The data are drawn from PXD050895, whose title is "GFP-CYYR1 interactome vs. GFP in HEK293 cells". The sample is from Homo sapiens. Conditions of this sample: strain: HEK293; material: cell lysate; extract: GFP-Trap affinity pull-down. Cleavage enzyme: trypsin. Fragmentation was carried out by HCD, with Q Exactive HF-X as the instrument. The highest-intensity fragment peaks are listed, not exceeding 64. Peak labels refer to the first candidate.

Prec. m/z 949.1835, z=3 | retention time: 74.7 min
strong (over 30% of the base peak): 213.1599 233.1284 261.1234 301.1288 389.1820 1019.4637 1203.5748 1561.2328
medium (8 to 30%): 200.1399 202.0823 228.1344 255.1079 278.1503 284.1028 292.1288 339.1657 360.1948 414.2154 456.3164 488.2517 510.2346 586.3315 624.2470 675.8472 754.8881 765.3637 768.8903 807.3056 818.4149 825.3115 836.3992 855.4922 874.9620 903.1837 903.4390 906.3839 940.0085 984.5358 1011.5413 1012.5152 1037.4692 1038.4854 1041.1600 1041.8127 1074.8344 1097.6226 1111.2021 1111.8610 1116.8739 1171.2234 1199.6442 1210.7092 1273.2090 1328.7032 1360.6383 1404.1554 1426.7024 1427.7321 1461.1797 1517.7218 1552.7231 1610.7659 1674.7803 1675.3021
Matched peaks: y4+ 456.3164; y8+ 855.4922; y9+ +E 984.5358; y10+ +I 1097.6226; y11+ +L 1210.7092; y23++ 1273.2090; b2+ +YH 301.1288; b3+ +I 414.2154; b8+ 1011.5413; b12++ 675.8472; b13++ +W 768.8903; b14++ +V 818.4149; b15++ +L 874.9620
First choice: YHIEVNRVPAGNWVLIEGVDQPIVK
Confidence: good, 90%
Modifications: none | Molecular formula: C131H205N35O36 | Intensity explained: 19% | Bond coverage: 10 of 24 | Source protein: 116 kDa U5 small nuclear ribonucleoprotein component (EFTUD2, Q15029) | Position in protein: 537-561 | Organism: Homo sapiens | Observed mass: 2844.529 Da